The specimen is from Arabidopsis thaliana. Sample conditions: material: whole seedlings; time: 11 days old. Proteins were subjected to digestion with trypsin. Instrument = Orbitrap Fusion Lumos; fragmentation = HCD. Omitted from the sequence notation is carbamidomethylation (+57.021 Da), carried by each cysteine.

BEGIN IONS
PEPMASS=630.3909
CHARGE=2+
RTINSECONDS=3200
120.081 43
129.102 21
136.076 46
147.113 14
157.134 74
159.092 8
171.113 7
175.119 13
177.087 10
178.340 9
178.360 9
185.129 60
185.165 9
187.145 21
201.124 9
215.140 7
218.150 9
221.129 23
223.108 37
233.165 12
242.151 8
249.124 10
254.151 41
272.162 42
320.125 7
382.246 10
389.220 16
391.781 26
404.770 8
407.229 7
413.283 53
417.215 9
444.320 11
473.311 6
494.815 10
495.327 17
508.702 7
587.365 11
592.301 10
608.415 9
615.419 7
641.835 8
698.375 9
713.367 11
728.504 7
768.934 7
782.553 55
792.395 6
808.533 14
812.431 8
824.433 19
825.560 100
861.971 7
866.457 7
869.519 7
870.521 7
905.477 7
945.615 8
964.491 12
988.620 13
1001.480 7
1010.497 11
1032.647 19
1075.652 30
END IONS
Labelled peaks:
- 147.113: y1 +K
- 218.150: y2 +A
- 444.320: y4 +LI
- 615.419: y5 +K[Carbamyl]
- 728.504: y6 +L
- 825.560: y7 +P
- 413.283: y7^2
- 988.620: y8 +Y
- 494.815: y8^2
- 1075.652: y9 +S
- 185.129: b2 +AL
- 272.162: b3 +S
- 129.102: y1-H2O
- 201.124: y2-NH3
- 808.533: y7-NH3
- 404.770: y7-NH3^2
- 254.151: b3-H2O
- 417.215: b4-H2O
- 157.134: a2
- 382.246: PLK[Carbamyl] internal
- 495.327: PLK[Carbamyl]L internal
- 608.415: PLK[Carbamyl]LI internal
- 136.076: Y immonium
Call: ALSYPLK[Carbamyl]LIAK - 0.90
Mods: carbamylation on K7
Chemical formula: C60H102N14O15
Monoisotopic mass: 1258.7649 Da
Error: +1.9 ppm
Share of listed intensity explained: 54%
Bonds covered: 8 of 10
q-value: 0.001
Residues whose order the peaks leave open: A1-L2